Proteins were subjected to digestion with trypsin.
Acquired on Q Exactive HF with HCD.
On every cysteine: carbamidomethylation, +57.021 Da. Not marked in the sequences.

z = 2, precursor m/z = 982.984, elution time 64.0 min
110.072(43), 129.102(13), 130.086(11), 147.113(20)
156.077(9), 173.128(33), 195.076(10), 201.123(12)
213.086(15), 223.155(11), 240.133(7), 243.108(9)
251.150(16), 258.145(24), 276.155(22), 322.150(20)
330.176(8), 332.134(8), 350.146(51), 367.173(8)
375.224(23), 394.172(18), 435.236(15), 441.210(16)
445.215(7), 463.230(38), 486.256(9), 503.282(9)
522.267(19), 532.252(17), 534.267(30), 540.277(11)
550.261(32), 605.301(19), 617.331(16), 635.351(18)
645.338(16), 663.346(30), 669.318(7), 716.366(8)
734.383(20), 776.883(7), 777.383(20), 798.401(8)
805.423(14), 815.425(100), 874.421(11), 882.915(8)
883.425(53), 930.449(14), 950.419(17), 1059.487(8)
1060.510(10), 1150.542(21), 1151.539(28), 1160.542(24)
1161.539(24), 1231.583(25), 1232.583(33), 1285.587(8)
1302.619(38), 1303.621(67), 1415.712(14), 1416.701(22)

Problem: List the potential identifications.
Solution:
1) SLPDHLAATEDPTNQVEK (prob. 99%)

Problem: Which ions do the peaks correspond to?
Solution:
- 147.11: y1
- 276.16: y2
- 375.22: y3
- 503.28: y4
- 815.43: y7
- 930.45: y8
- 1059.49: y9
- 1160.54: y10
- 1231.58: y11
- 1302.62: y12
- 1415.71: y13
- 776.88: y14++
- 882.92: y16++
- 201.12: b2
- 550.26: b5
- 663.35: b6
- 734.38: b7
- 805.42: b8
- 1150.54: b11
- 129.10: y1-H2O
- 130.09: y1-NH3
- 258.15: y2-H2O
- 486.26: y4-NH3
- 798.40: y7-NH3
- 1285.59: y12-NH3
- 532.25: b5-H2O
- 645.34: b6-H2O
- 716.37: b7-H2O
- 173.13: a2
- 522.27: a5
- 635.35: a6
- 213.09: PD internal
- 223.16: HL-CO internal
- 243.11: NQ internal
- 251.15: HL internal
- 350.15: PDH internal
- 441.21: PTNQ internal
- 463.23: LPDH internal
- 534.27: PDHLA internal
- 540.28: PTNQV internal
- 605.30: PDHLAA internal
- 669.32: PTNQVE internal
- 110.07: immonium H
- 1151.54: b11 isotope
- 1161.54: y10 isotope
- 1232.58: y11 isotope

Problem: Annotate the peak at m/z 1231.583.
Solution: Assignment for m/z 1231.583: y11, i.e. the last 11 residues (ATEDPTNQVEK), charge 1+.

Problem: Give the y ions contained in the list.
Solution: y1, y2, y3, y4, y7, y8, y9, y10, y11, y12, y13, y14 and y16.

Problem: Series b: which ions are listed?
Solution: b2, b5, b6, b7, b8 and b11.

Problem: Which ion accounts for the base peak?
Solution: The peak at m/z 815.425 belongs to y7, i.e. the last 7 residues (PTNQVEK), charge 1+.